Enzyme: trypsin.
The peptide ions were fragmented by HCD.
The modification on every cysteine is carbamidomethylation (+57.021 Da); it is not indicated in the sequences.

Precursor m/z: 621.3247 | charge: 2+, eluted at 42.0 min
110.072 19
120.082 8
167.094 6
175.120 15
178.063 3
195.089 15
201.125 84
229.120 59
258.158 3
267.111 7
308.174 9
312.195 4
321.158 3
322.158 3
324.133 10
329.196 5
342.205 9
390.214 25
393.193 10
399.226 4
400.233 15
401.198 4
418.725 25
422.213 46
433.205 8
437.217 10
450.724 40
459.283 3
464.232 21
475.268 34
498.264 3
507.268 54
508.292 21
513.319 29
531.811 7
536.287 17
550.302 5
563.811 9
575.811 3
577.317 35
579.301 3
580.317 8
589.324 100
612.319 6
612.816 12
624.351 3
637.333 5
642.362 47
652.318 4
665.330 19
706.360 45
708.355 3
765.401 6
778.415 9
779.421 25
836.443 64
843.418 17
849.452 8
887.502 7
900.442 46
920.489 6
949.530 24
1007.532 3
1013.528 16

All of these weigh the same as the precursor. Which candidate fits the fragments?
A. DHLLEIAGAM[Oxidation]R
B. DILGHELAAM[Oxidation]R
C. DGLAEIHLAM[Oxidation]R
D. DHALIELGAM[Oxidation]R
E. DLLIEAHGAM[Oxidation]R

Final answer: B, DILGHELAAM[Oxidation]R. Compare the matched b and y ions: 6 for A, 21 for B, 6 for C, 9 for D and 12 for E.

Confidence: very strong
Matched peaks: 589.324 (prec-CH4SO++), 201.125 (a2), 836.443 (y8-CH4SO), 229.120 (b2), 507.268 (y9++), 642.362 (y6-CH4SO), 422.213 (y7++), 900.442 (y8), 706.360 (y6), 450.724 (y8++), 577.317 (y5), 475.268 (y9-CH4SO++), 513.319 (y5-CH4SO), 390.214 (y7-CH4SO++), 418.725 (y8-CH4SO++), 779.421 (y7-CH4SO), 949.530 (y9-CH4SO), 464.232 (y4), 508.292 (a5), 665.330 (b6), 110.072 (imm. H), 843.418 (y7), 536.287 (b5), 1013.528 (y9), 400.233 (y4-CH4SO), 195.089 (internal GH), 175.120 (y1), 612.816 (prec-NH3++), 437.217 (internal LGHE), 393.193 (y3), 324.133 (internal GHE), 778.415 (b7), 308.174 (internal LGH), 563.811 (y10++), 342.205 (b3), 849.452 (b8), 267.111 (internal HE), 531.811 (y10-CH4SO++), 612.319 (prec-H2O++), 920.489 (b9), 167.094 (internal GH-CO), 329.196 (y3-CH4SO), 637.333 (a6), 399.226 (b4), 498.264 (y9-H2O++), 322.158 (y2), 258.158 (y2-CH4SO)